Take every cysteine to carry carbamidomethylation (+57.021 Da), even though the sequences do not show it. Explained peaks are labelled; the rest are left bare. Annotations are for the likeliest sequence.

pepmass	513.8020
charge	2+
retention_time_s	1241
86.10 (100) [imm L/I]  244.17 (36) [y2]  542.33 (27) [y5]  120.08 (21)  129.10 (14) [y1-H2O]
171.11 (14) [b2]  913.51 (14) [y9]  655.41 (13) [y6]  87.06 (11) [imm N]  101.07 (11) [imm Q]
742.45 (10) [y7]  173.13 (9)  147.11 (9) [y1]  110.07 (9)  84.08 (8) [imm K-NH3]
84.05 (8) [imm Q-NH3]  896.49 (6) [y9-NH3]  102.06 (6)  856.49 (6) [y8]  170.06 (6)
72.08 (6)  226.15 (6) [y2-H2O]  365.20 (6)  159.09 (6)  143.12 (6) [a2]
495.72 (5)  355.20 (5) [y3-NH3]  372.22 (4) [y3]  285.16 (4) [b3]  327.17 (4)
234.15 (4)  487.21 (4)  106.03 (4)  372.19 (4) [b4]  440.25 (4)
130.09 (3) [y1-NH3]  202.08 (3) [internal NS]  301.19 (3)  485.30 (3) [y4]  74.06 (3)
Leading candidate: LGNSLGLQPK
Certainty: 0.99
Runners-up: n/a
Mods: none
Mass error: +2.4 ppm
From protein: Kynureninase (KYNU, Q16719)

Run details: Sample source (organism): Homo sapiens. Sample details: run type: fraction series; strain: MHCC97H; material: cells; health: hepatocellular carcinoma; method: Q Exactive, data-dependent LC-MS/MS; fraction: fraction 8. MS/MS fragmentation: HCD.